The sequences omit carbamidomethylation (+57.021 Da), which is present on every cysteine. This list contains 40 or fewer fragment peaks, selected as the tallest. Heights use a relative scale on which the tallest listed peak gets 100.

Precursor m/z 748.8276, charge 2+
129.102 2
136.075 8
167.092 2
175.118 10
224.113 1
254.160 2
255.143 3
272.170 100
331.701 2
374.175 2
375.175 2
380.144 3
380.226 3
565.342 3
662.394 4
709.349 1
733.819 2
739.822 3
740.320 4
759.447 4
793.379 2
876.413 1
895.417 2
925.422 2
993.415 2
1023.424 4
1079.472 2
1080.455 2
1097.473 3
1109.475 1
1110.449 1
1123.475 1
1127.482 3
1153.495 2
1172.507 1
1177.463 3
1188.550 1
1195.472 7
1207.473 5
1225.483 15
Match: no peptide assigned

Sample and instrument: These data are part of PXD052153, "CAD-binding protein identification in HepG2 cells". The biological material was derived from Homo sapiens. Sample conditions: strain: HepG2; material: cell lysate; genotype: stable expression of FLAG-tagged CAD; treatment: pull-down with bait FLAG-CAD; extract: anti-FLAG M2 affinity purification, on-bead tryptic digest. Peptides were produced with trypsin as the protease. Instrument = Q Exactive; fragmentation = HCD.